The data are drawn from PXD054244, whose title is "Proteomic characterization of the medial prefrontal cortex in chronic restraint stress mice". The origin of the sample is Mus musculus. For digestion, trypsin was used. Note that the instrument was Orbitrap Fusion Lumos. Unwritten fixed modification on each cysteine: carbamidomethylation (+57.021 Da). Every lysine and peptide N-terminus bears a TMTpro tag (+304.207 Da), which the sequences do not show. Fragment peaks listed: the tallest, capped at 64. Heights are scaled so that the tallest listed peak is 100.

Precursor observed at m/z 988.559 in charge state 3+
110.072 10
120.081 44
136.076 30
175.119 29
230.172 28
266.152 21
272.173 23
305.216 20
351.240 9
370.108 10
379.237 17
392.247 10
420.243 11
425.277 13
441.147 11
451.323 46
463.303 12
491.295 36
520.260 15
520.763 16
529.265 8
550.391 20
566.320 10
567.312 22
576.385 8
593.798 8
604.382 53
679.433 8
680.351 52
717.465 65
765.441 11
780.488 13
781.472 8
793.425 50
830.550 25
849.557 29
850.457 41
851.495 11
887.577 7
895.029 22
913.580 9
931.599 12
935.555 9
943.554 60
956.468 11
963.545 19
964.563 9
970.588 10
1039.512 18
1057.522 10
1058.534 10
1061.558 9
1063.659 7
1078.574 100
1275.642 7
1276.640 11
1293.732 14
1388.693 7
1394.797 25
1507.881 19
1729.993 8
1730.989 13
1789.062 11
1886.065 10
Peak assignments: 175.119 = y1 +R | 849.557 = y4 +KLE | 425.277 = y4++ | 964.563 = y5 +D | 1063.659 = y6 +V | 1293.732 = y8 +TE | 1394.797 = y9 +T | 1507.881 = y10 +L | 1789.062 = y13 +PAL | 895.029 = y13++ | 1886.065 = y14 +P | 943.554 = y14++ | 392.247 = b1 +S | 566.320 = b3 +SS | 680.351 = b4 +N | 793.425 = b5 +L | 850.457 = b6 +G | 963.545 = b7 +L | 1078.574 = b8 +D | 1061.558 = b8-NH3 | 765.441 = a5 | 935.555 = a7 | 266.152 = internal PPA | 379.237 = internal PPAL | 305.216 = intact tag
Top hit: SSSNLGLDPPALLTTEVDKLER (confidence 99%)
Molecular formula: C117[13C]14H221N29[15N]4O43
Monoisotopic mass: 2962.6472 Da
Share of listed intensity explained: 48%
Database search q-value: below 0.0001
Protein's organism: Mus musculus